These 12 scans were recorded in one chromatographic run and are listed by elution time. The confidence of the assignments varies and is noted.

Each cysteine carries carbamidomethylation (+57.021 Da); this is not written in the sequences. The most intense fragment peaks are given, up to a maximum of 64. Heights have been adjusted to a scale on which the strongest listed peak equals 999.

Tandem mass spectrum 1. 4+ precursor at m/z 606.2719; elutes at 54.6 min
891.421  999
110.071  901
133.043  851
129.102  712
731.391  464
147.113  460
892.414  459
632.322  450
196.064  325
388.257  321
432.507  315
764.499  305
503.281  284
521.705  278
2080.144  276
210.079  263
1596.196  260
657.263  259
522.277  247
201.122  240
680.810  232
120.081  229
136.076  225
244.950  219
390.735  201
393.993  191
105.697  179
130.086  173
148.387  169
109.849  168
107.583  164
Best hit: HKDNEDESSSTTSLCVEDIQK
Assignment confidence: 90%
Elemental formula: C96H156N28O43S | Bond coverage: 7 of 20 | Source protein: Lymphocyte-specific helicase (Hells, Q60848)
Ion assignments: 110.071 is immonium H, 129.102 is y1-H2O+, 130.086 is y1-NH3+, 133.043 is immonium C(cam), 147.113 is y1+, 201.122 is SL internal, 388.257 is y3+, 503.281 is y4+, 521.705 is b9++, 632.322 is y5+, 657.263 is b12-H2O++, 731.391 is y6+, 891.421 is y7+

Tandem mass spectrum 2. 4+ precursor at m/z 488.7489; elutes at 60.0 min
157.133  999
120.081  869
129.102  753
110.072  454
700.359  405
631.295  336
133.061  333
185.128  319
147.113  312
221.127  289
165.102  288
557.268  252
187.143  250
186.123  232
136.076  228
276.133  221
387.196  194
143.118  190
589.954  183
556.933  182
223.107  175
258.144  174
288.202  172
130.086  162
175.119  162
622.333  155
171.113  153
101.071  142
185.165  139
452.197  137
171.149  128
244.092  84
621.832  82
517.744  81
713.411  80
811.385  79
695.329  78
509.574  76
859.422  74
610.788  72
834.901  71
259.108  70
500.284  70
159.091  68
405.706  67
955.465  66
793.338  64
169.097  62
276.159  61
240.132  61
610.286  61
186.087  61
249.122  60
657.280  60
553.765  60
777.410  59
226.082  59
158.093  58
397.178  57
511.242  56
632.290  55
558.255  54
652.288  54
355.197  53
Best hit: ALVAAHELLCDKPEEEK
Assignment confidence: 90%
Elemental formula: C84H138N22O29S | Bond coverage: 7 of 16 | Source protein: CCAAT/enhancer-binding protein zeta (Cebpz, P53569)
Ion assignments: 110.072 is immonium H, 129.102 is y1-H2O+, 130.086 is y1-NH3+, 147.113 is y1+, 157.133 is a2+, 185.128 is b2+, 258.144 is y2-H2O+, 259.108 is y4-NH3++, 276.159 is y2+, 355.197 is KPE internal, 509.574 is y12+++, 556.933 is y14+++, 557.268 is y14+++ isotope, 589.954 is y15+++, 631.295 is y5+, 695.329 is y11++, 834.901 is y14++

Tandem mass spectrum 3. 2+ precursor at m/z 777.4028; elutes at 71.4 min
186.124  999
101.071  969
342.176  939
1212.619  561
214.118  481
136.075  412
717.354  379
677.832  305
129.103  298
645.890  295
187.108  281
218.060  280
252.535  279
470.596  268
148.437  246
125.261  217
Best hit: NVQPVPTTPCVDVK
Assignment confidence: 60%
Ion assignments: 101.071 is immonium Q, 129.103 is y1-H2O+, 186.124 is a2+, 214.118 is b2+, 342.176 is b3+, 717.354 is y6+, 1212.619 is y11+

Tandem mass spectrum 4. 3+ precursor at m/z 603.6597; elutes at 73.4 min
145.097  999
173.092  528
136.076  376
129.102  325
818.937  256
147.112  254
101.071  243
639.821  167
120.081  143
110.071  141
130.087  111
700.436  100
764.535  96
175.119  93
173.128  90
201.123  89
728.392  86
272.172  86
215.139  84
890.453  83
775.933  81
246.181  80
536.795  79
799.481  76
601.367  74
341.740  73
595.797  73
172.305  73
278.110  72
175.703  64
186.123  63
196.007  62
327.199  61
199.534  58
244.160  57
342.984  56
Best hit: TASDLTHFHVVGANIVK
Assignment confidence: 90%
Elemental formula: C81H129N23O24 | Bond coverage: 5 of 16 | Source protein: Nucleolar pre-ribosomal-associated protein 1 (Urb1, Q571H0)
Ion assignments: 110.071 is immonium H, 120.081 is immonium F, 129.102 is y1-H2O+, 130.087 is y1-NH3+, 145.097 is a2+, 147.112 is y1+, 173.092 is b2+, 215.139 is LT internal, 246.181 is y2+, 595.797 is b11-H2O++, 601.367 is y6+, 700.436 is y7+, 818.937 is y15++

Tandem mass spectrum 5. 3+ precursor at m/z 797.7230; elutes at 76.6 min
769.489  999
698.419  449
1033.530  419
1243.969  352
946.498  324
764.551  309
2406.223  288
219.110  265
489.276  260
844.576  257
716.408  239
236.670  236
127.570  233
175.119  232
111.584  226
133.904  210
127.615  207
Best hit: RQQMEEQSVELSTEVQSLNR
Assignment confidence: 90%
Elemental formula: C96H163N31O38S | Bond coverage: 5 of 19 | Source protein: DNA repair protein RAD50 (Rad50, P70388)
Ion assignments: 175.119 is y1+, 489.276 is y4+, 716.408 is y6+, 946.498 is y8+, 1033.530 is y9+

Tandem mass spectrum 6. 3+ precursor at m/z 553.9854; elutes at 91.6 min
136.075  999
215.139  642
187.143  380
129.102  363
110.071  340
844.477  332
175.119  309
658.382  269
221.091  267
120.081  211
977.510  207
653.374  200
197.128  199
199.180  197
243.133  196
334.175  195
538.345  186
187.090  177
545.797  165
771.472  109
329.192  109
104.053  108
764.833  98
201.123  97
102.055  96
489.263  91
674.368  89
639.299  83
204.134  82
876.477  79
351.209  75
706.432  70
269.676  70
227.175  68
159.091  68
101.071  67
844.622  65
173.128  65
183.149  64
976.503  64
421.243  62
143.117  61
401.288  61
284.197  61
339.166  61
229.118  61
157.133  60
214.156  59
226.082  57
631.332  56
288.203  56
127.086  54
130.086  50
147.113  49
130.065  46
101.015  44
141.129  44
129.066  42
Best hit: EILTLITNAAYKPGR
Assignment confidence: 90%
Elemental formula: C75H126N20O22 | Bond coverage: 6 of 14 | Source protein: Scm-like with four MBT domains protein 2 (Sfmbt2, Q5DTW2)
Ion assignments: 102.055 is a1+, 136.075 is immonium Y, 175.119 is y1+, 215.139 is a2+, 243.133 is b2+, 329.192 is y3+, 489.263 is y9++, 545.797 is y10++, 674.368 is y6-NH3+, 876.477 is y8+, 977.510 is y9+

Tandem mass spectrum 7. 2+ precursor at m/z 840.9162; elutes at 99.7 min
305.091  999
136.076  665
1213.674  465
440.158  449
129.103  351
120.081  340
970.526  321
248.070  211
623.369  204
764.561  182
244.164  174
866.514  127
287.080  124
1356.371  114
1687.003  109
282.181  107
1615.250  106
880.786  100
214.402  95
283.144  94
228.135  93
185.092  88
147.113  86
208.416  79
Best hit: CSGYPSYPALIIDPK
Assignment confidence: 90%
Elemental formula: C77H117N17O23S | Bond coverage: 5 of 14 | Source protein: Bromodomain-containing protein 1 (Brd1, G5E8P1)
Ion assignments: 129.103 is y1-H2O+, 136.076 is immonium Y, 147.113 is y1+, 185.092 is PS internal, 244.164 is y2+, 248.070 is b2+, 282.181 is PAL internal, 287.080 is b3-H2O+, 305.091 is b3+, 1213.674 is y11+

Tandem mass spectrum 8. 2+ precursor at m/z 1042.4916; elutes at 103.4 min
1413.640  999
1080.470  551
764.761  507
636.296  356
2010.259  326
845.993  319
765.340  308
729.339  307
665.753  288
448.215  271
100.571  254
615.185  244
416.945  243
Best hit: LDVNTQSFVSDIETSSGER
Assignment confidence: 90%
Elemental formula: C86H138N24O36 | Bond coverage: 5 of 18 | Source protein: Telomere-associated protein RIF1 (Rif1, J7I1C3)
Ion assignments: 448.215 is y4+, 636.296 is y6+, 765.340 is y7+, 1080.470 is y10+, 1413.640 is y13+

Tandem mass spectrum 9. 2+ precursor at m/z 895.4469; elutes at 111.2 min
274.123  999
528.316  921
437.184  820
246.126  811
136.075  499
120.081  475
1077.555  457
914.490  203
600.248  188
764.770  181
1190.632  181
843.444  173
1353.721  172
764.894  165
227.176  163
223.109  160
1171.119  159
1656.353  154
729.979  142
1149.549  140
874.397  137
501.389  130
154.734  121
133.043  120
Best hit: CLYYLYASLDPNAVK
Assignment confidence: 99%
Elemental formula: C83H124N18O24S | Bond coverage: 7 of 14 | Source protein: Sister chromatid cohesion protein PDS5 homolog A (Pds5a, Q6A026)
Ion assignments: 133.043 is a1+, 136.075 is immonium Y, 246.126 is a2+, 274.123 is b2+, 437.184 is b3+, 528.316 is y5+, 600.248 is b4+, 843.444 is y8+, 914.490 is y9+, 1077.555 is y10+, 1190.632 is y11+, 1353.721 is y12+

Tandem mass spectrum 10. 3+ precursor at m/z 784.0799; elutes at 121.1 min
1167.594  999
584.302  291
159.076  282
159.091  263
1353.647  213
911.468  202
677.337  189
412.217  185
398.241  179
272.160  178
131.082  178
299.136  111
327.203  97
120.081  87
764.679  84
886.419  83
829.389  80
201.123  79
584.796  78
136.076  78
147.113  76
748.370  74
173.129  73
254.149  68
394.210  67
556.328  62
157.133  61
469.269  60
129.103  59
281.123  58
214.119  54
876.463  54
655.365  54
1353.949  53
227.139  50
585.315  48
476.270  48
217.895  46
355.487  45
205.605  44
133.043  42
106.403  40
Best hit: SALSAVAALAAAWPQLHQGCSLK
Assignment confidence: 90%
Elemental formula: C104H168N30O30S | Bond coverage: 8 of 22 | Source protein: Bromodomain adjacent to zinc finger domain protein 1A (Baz1a, O88379)
Ion assignments: 129.103 is y1-H2O+, 131.082 is a2+, 133.043 is immonium C(cam), 147.113 is y1+, 159.076 is b2+, 159.091 is immonium W, 173.129 is LS-CO internal, 201.123 is LS internal, 214.119 is AAA internal, 254.149 is b3-H2O+, 272.160 is b3+, 327.203 is AALA internal, 412.217 is b5-H2O+, 584.302 is y10++, 677.337 is y11++, 748.370 is y13++, 829.389 is y7+, 911.468 is y17++, 1167.594 is y10+, 1353.647 is y11+

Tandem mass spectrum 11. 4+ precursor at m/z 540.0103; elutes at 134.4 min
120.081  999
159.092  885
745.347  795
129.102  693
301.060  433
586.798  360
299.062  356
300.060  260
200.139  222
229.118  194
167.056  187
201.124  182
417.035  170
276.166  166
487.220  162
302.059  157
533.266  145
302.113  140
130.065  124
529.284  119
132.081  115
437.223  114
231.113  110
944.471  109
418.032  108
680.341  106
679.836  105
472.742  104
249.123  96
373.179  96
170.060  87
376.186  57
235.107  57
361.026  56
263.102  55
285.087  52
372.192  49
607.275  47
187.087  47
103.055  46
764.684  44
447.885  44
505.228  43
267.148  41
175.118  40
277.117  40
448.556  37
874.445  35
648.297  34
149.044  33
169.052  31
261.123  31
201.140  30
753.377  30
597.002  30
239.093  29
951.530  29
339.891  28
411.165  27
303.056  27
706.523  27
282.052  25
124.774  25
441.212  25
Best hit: EFLDFFWDIAKPDQETR
Assignment confidence: 99%
Elemental formula: C101H141N23O30 | Bond coverage: 13 of 16 | Source protein: Myb-binding protein 1A (Mybbp1a, Q7TPV4)
Ion assignments: 120.081 is immonium F, 159.092 is immonium W, 175.118 is y1+, 200.139 is AK internal, 201.124 is LD-CO internal, 201.140 is AK internal isotope, 229.118 is LD internal, 235.107 is DF-CO internal, 249.123 is a2+, 263.102 is DF internal, 276.166 is y2+, 277.117 is b2+, 302.113 is WD internal, 372.192 is b3-H2O+, 373.179 is y6++, 376.186 is FLD internal, 437.223 is y7++, 472.742 is y8++, 487.220 is b4-H2O+, 505.228 is b4+, 529.284 is y9++, 533.266 is y4+, 586.798 is y10++, 648.297 is y5+, 679.836 is y11++, 680.341 is y11++ isotope, 745.347 is y6+, 753.377 is y12++, 944.471 is y8+

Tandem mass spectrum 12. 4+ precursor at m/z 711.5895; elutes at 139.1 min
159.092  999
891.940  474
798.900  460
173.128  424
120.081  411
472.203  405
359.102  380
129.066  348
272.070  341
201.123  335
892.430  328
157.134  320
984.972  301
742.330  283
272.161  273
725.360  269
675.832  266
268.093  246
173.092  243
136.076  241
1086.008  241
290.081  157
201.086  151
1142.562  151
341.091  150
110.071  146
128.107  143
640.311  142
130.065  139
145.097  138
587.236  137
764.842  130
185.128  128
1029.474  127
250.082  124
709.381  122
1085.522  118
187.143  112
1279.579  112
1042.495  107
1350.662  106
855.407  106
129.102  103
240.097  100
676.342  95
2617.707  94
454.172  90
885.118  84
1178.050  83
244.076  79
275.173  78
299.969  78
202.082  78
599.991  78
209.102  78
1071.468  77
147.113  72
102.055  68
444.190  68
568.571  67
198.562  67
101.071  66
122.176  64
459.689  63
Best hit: ECSIALSNWWFVAHLTDLLDHCR
Assignment confidence: 99%
Elemental formula: C127H187N35O36S2 | Bond coverage: 12 of 22 | Source protein: Nuclear pore complex protein Nup85 (Nup85, Q8R480)
Ion assignments: 102.055 is a1+, 110.071 is immonium H, 120.081 is immonium F, 157.134 is IA-CO internal, 159.092 is immonium W, 173.128 is SI-CO internal, 185.128 is IA internal, 201.123 is SI internal, 202.082 is SN internal, 209.102 is AH internal, 272.070 is b2-H2O+, 272.161 is SIA internal, 290.081 is b2+, 359.102 is b3-H2O+, 472.203 is y3+, 587.236 is y4+, 640.311 is y10++, 675.832 is y11++, 725.360 is y12++, 798.900 is y13++, 891.940 is y14++, 984.972 is y15++, 1029.474 is y8+, 1085.522 is y17++, 1142.562 is y9+, 1178.050 is b20-NH3++, 1350.662 is y11+

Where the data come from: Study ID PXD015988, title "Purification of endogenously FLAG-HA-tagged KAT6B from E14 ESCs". The sample analysed here came from Mus musculus. Experimental condition: strain: E14 embryonic stem cells; material: nuclear extract; genotype: endogenous N-terminal FLAG-HA-tagged Kat6b; treatment: FLAG affinity purification, bait KAT6B; extract: anti-FLAG pull-down eluate, in-gel trypsin digest. Digestion was done with trypsin. Spectra were acquired by HCD fragmentation; the instrument was Orbitrap Fusion Lumos.